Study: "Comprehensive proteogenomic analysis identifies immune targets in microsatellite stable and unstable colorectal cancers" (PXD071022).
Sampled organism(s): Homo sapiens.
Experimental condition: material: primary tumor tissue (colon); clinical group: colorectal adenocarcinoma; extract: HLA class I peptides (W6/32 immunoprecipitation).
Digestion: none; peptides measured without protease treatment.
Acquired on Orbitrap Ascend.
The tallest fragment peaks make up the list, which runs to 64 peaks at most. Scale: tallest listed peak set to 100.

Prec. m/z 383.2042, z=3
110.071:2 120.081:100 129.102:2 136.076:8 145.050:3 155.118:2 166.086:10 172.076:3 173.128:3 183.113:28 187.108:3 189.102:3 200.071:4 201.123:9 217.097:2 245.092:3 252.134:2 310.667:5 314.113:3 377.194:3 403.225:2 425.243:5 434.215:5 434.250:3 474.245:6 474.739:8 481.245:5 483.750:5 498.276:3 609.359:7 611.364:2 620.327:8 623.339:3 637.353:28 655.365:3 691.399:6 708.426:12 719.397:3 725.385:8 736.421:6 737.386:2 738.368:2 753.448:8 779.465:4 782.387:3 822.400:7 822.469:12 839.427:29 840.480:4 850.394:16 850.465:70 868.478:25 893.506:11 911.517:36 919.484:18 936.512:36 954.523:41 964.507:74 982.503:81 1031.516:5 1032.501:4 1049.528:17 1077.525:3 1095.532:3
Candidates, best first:
1. EVNRRVNNF	99%
Mods: none
Molecular formula: C48H78N18O15
Calculated mass: 1146.5894 Da
Error: +1.2 ppm
Share of listed intensity explained: 42%
Protein: Long-chain-fatty-acid--CoA ligase 4 (ACSL4, O60488)
Peak labels: F immonium = 120.08; y1 = 166.09; a2 = 201.12; y6^2 = 403.23; b5-H2O = 637.35; b5 = 655.37; b6-H2O = 736.42; a7 = 840.48; b7-H2O = 850.47; b7 = 868.48; y7 = 919.48; b8-H2O = 964.51